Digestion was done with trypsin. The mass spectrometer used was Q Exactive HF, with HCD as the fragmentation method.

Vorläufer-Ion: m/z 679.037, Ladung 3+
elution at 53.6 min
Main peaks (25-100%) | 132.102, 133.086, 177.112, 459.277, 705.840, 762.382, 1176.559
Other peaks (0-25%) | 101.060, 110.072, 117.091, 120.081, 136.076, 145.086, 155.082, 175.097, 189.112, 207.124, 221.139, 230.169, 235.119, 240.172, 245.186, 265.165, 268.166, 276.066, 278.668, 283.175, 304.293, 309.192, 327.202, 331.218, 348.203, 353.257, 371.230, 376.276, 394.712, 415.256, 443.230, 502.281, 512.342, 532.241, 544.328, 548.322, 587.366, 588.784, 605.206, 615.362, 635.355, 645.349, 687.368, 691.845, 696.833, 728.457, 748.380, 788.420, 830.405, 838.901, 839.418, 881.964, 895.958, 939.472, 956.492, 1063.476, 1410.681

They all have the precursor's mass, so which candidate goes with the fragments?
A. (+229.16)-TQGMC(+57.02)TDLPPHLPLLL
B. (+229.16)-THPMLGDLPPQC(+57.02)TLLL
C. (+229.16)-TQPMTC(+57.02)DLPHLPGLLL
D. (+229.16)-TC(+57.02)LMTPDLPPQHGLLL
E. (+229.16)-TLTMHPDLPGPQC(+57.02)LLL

C.

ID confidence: firm, 99%
Fragment ions: [(110.072, "imm H"), (132.102, "y1"), (155.082, "int(PG)"), (207.124, "int(PH-CO)"), (230.169, "whole tag"), (235.119, "int(PH)"), (245.186, "y2"), (268.166, "int(LPG)"), (276.066, "int(C(+57.02)D)"), (331.218, "b1"), (348.203, "int(LPH)"), (459.277, "b2"), (502.281, "int(PHLPG)"), (512.342, "y5"), (544.328, "y10^2"), (605.206, "int(PMTC(+57.02)D)"), (615.362, "int(PHLPGL)"), (687.368, "b4"), (696.833, "b10-H2O^2"), (705.840, "b10^2"), (762.382, "b11^2"), (788.420, "b5"), (839.418, "b13^2"), (895.958, "b14^2"), (1063.476, "b7"), (1176.559, "b8"), (1410.681, "b10")]